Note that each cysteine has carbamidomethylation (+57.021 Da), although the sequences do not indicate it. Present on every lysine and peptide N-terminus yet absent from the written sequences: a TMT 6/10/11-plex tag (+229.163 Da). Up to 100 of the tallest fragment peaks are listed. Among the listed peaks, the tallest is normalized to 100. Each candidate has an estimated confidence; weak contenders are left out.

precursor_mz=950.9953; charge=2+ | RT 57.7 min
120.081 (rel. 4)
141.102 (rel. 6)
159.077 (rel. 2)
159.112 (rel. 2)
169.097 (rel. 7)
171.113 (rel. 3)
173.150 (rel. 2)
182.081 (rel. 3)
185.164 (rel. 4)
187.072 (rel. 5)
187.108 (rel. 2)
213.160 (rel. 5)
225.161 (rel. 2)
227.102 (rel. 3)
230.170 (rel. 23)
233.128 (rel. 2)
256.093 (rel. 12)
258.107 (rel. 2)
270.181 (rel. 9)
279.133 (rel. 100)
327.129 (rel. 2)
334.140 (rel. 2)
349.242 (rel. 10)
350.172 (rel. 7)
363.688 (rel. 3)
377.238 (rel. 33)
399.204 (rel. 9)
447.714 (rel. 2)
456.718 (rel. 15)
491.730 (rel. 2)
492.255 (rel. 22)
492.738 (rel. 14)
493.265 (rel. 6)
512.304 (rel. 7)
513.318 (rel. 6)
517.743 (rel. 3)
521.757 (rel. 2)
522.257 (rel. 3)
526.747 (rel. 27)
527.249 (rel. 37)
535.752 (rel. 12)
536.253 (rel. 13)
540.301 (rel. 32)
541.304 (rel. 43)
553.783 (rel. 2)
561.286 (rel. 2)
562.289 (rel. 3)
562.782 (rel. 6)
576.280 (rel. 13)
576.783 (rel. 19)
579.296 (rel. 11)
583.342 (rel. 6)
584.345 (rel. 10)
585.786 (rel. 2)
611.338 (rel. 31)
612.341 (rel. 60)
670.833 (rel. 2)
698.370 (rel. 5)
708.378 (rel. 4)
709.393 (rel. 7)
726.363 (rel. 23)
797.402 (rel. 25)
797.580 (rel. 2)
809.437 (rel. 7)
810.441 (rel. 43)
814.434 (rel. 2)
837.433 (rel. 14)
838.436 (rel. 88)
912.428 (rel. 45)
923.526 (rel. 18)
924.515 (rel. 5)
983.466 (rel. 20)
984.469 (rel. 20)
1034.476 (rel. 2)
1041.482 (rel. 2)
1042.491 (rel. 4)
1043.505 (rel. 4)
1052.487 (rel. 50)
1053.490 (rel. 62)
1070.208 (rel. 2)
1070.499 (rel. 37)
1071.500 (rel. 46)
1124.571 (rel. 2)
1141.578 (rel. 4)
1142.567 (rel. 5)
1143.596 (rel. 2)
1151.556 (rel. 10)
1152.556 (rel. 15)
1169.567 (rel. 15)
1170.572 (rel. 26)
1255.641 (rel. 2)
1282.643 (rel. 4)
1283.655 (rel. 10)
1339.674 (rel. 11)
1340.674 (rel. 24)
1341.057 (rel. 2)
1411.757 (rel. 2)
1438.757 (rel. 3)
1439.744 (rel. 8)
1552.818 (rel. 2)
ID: FDSFADASVLGVLAPY
Estimated probability: 99%
Mods: only the fixed ones
Formula: C87[13C]4H134N17[15N]O26
Mass error: -3.2 ppm
Explained intensity: 43%
Bonds covered: 13 of 15
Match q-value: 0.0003
Species: Homo sapiens
Observed mass: 1899.976 Da
Peptide ends: one end was not made by the enzyme
Marked peaks:
immonium F	120.08
y1	182.08
intact tag	230.17
int. ADA	258.11
int. VLG	270.18
y2	279.13
int. FAD	334.14
a1	349.24
y3	350.17
b1	377.24
b3-H2O	561.29
b3	579.30
a4	698.37
b4	726.36
b5	797.40
b6	912.43
b7	983.47
b7 isotope	984.47
b8-H2O	1052.49
b8-H2O isotope	1053.49
b8	1070.50
b8 isotope	1071.50
a9	1141.58
b9-H2O	1151.56
b9	1169.57
b10	1282.64
b11	1339.67

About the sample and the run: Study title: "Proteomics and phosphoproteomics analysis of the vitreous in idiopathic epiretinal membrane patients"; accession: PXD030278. The sample was obtained from Homo sapiens. Sample conditions: material: vitreous humor. Digestion protease: trypsin. MS2 spectra: HCD, acquired on Orbitrap Exploris 480.